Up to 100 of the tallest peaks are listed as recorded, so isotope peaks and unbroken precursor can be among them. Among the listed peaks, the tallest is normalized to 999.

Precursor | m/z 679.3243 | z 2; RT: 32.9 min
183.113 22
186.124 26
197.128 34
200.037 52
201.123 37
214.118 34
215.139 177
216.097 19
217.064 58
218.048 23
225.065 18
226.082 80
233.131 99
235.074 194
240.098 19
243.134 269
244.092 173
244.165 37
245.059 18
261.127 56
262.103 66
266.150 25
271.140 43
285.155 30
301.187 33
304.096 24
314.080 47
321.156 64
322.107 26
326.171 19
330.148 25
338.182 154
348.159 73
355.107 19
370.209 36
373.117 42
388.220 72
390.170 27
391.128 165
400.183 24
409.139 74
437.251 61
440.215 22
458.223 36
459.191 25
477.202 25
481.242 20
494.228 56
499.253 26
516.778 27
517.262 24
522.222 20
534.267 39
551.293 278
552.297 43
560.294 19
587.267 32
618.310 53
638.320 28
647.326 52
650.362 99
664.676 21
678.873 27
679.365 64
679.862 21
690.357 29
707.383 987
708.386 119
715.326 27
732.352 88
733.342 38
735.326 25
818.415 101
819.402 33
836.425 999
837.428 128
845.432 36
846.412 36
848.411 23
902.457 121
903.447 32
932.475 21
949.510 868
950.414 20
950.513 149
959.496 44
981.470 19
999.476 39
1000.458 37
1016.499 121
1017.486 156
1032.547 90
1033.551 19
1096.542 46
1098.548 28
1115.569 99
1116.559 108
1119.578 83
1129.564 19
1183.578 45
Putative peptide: SSSM(ox)LEGVNVYR
Certainty: near certain
PTMs: oxidation on M4; Molecular formula: C56H92N16O21S; Theoretical neutral mass: 1356.6344 Da; Error: -0.2 ppm; Explained intensity: 70%; Bonds covered: 9 of 11; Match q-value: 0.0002; Residues the ladder does not order: Y11-R12
Interpreted peaks:
338.182 → y2
437.251 → y3
551.293 → y4
650.362 → y5
707.383 → y6
836.425 → y7
949.510 → y8
1096.542 → y9
1183.578 → y10
262.103 → b3
409.139 → b4
522.222 → b5
321.156 → y2-NH3
534.267 → y4-NH3
690.357 → y6-NH3
818.415 → y7-H2O
819.402 → y7-NH3
932.475 → y8-NH3
1032.547 → y9-CH4SO
1119.578 → y10-CH4SO
244.092 → b3-H2O
391.128 → b4-H2O
458.223 → b5-CH4SO
587.267 → b6-CH4SO
494.228 → a5
647.326 → prec-CH4SO²⁺
186.124 → internal VN-CO
214.118 → internal VN
217.064 → internal SM(ox)-H2O
233.131 → internal M(ox)L-CO
235.074 → internal SM(ox)
261.127 → internal M(ox)L
271.140 → internal GVN
304.096 → internal SSM(ox)-H2O
322.107 → internal SSM(ox)
330.148 → internal SM(ox)L-H2O
348.159 → internal SM(ox)L
370.209 → internal GVNV
390.170 → internal M(ox)LE
400.183 → internal EGVN
477.202 → internal SM(ox)LE
552.297 → y4 13C
708.386 → y6 13C
837.428 → y7 13C
950.513 → y8 13C
1033.551 → y9-CH4SO 13C
Probably mixed in: IEVNGLNTESGPK (2+, m/z 679.35): b2 243.134, y2 244.165, y3 301.187, y4 388.220, y5 517.262, y6 618.310, y7 732.352, y8 845.432, y9 902.457, y10 1016.499, y11 1115.569

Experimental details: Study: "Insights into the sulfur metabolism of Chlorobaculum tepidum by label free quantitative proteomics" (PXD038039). Sampled organism(s): Chlorobaculum tepidum TLS. Sample conditions: material: extracellular sulfur globules; time: 20 hours post incubation. Digested with trypsin. Fragmented by HCD.